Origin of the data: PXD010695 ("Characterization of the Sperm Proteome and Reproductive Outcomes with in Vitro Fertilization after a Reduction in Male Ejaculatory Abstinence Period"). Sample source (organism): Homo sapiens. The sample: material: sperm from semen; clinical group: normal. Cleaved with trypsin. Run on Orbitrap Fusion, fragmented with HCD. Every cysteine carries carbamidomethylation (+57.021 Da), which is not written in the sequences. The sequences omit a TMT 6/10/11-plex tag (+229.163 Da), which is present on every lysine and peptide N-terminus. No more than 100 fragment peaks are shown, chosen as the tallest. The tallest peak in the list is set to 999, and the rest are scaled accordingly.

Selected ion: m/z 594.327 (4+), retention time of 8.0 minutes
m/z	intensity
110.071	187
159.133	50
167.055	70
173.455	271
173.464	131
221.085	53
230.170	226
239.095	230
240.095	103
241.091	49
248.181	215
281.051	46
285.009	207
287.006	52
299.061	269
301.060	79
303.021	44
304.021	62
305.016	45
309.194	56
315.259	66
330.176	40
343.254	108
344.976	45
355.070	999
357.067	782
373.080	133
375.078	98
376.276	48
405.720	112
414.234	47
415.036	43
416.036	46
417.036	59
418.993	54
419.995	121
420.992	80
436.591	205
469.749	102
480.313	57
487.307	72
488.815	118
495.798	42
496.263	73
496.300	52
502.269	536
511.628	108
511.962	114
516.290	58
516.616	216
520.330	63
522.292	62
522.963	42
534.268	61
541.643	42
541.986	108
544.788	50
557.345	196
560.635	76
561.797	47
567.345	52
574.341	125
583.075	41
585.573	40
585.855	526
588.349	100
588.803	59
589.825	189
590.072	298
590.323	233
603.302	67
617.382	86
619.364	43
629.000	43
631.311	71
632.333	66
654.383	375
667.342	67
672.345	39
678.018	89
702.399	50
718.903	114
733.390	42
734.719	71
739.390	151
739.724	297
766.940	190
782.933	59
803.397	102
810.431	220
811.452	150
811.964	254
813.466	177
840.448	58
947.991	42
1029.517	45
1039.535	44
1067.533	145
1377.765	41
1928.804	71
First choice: IHSQDQEHGHKENK
Match confidence: 99%
Chemical formula: C93[13C]12H167N28[15N]3O31
Theoretical neutral mass: 2373.2758 Da
Share of listed intensity explained: 34%
Cleavages seen: 13 of 13
From protein: Semenogelin-2 (SEMG2, Q02383)
Organism: Homo sapiens
Cleavage: one end was not made by the enzyme
Order not shown by the fragments: none
Peak annotations:
  376.276 y1
  619.364 y3
  488.815 y4++
  557.345 y5++
  585.855 y6++
  654.383 y7++
  436.591 y7+++
  718.903 y8++
  782.933 y9++
  522.292 y9+++
  840.448 y10++
  560.635 y10+++
  947.991 y12++
  632.333 y12+++
  678.018 y13+++
  343.254 b1
  480.313 b2
  567.345 b3
  810.431 b5
  405.720 b5++
  469.749 b6++
  1067.533 b7
  534.268 b7++
  631.311 b9++
  629.000 b12+++
  315.259 a1
  1039.535 a7
  589.825 precursor-H2O++++
  590.072 precursor-NH3++++
  110.071 immonium H
  230.170 cleaved tag
  590.323 precursor-NH3++++ M+1